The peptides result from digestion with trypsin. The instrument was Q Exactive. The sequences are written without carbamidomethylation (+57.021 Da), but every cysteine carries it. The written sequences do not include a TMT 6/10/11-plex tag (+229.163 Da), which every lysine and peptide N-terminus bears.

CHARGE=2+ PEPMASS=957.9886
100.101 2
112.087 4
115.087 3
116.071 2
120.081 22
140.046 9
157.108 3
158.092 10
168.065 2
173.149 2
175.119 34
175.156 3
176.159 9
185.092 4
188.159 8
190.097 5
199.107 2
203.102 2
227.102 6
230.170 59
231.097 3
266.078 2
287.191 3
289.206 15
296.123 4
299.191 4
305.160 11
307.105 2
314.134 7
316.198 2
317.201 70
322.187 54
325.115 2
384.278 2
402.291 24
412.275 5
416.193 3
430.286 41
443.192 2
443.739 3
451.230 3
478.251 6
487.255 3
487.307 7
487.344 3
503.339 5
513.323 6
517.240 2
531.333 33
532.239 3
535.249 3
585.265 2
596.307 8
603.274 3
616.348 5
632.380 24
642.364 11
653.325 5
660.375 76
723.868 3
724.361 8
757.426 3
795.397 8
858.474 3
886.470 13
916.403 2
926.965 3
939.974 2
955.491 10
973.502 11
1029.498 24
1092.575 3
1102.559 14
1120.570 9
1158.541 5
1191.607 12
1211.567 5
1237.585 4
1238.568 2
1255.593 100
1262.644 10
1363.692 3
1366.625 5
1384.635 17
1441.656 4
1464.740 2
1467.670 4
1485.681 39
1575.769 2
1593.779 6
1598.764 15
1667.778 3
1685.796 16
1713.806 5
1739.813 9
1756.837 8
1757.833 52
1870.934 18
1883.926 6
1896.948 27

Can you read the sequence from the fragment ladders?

Precursor record: m/z 957.9886 | charge 2+ | neutral mass 1913.963 Da.

y series, C-terminal end first, starting from the mass of water plus a proton (19.018):
y1 175.119: +156.101 = R
y2 322.187: +147.068 = F
y3 451.230: +129.043 = E
y5 653.325: +202.095 = possibly A + M, or T + T
y6 724.361: +71.036 = A
y7 795.397: +71.036 = A
y9 1029.498: +234.101 = possibly A + Y, or F + S, or H + P
y10 1158.541: +129.043 = E
y11 1255.593: +97.052 = P
y12 1384.635: +129.042 = E
y13 1485.681: +101.046 = T
y14 1598.764: +113.083 = L/I
Remaining mass between the last y ion and MH+: 316.21 = S with the terminal +229.16

Starting from a proton (1.007), the b series reads from the N-terminus:
b1 317.201: +316.194 = S with the terminal +229.16
b2 430.286: +113.085 = L/I
b3 531.333: +101.047 = T
b4 660.375: +129.042 = E
b5 757.426: +97.051 = P
b6 886.470: +129.044 = E
b7 973.502: +87.032 = S
b8 1120.570: +147.068 = F
b9 1191.607: +71.037 = A
b10 1262.644: +71.037 = A
b11 1363.692: +101.048 = T
b12 1464.740: +101.048 = T
b13 1593.779: +129.039 = E
Spacing between the final b ion and MH+ minus water: 303.18 = possibly F + R

The peptide comes out as SITEPESFAATTEFR, calculated mass 1913.957 Da. The masses do not tell L from I, so that choice is not read from the ladders.

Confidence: firm, 99%
Peaks accounted for:
1255.593  y11
660.375  b4
317.201  b1
230.170  tag ion
322.187  y2
430.286  b2
1485.681  y13
175.119  y1
531.333  b3
402.291  a2
632.380  a4
1029.498  y9
120.081  Imm-F
1384.635  y12
289.206  a1
1598.764  y14
1102.559  b8-H2O
886.470  b6
1191.607  b9
642.364  b4-H2O
973.502  b7
305.160  y2-NH3
1262.644  b10
955.491  b7-H2O
158.092  y1-NH3
1120.570  b8
795.397  y7
724.361  y6
314.134  PES internal
1593.779  b13
513.323  b3-H2O
227.102  EP internal
653.325  y5
503.339  a3
1366.625  y12-H2O
412.275  b2-H2O
1158.541  y10
296.123  PES-H2O internal
112.087  Imm-R-NH3
185.092  TT-H2O internal
1237.585  y11-H2O
1467.670  y13-H2O
858.474  a6
1363.692  b11
757.426  b5
451.230  y3
532.239  PESFA internal
1092.575  a8
603.274  PESFAA internal
535.249  y4-NH3
231.097  TE internal
157.108  y1-H2O
1238.568  y11-NH3
199.107  EP-CO internal
1575.769  b13-H2O
1464.740  b12
203.102  TT internal